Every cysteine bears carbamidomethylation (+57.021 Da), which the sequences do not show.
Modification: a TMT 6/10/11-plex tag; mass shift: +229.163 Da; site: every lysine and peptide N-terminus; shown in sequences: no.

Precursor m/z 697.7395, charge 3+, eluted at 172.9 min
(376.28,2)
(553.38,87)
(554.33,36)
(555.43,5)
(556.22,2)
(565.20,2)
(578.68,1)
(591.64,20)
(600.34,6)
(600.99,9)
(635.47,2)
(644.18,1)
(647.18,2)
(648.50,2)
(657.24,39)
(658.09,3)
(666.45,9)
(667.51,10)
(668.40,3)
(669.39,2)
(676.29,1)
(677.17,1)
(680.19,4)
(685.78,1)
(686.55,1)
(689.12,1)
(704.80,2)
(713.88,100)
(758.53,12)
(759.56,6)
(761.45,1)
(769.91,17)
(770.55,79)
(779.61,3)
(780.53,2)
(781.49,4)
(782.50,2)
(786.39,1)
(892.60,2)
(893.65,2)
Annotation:
553.38	y5
554.33	y5 isotope
591.64	b11-H2O++
600.34	b11++
657.24	b12++
666.45	y6
667.51	y13++
713.88	b13++
758.53	b6
759.56	b6 isotope
769.91	b14++
779.61	y7
892.60	y8
Best candidate: AVTSGLPGDTALLLPPSPR
Reliability: strong
Other contenders: none close
Monoisotopic mass: 2090.1938 Da; Precursor mass error: +1.4 ppm; Intensity explained: 72%; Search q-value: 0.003; Protein: BCL-6 corepressor (BCOR, Q6W2J9); Residues: 320-338; Protein's organism: Homo sapiens; Measured neutral mass: 2090.197 Da

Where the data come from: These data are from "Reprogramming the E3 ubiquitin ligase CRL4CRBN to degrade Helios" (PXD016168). The sample under study is from Homo sapiens. Urea lysis, reduction/alkylation, methanol/chloroform precipitation, LysC/trypsin digestion, TMT 11-plex labelling, high-pH reversed-phase fractionation into 24 pooled fractions; nanoLC 190 min gradient on Orbitrap Fusion Lumos. The sample: run type: fraction series; strain: Jurkat; material: cells; health: T-cell acute lymphoblastic leukemia cell line; time: 4 hours; tmt channels: vehicle (DMSO) x3, ALV1 1 µM, ALV2 1 µM; fraction: 16. Protein cleavage by trypsin. Instrument = Orbitrap Fusion Lumos; fragmentation = CID. MS2 resolution: low (0.5 m/z tolerance).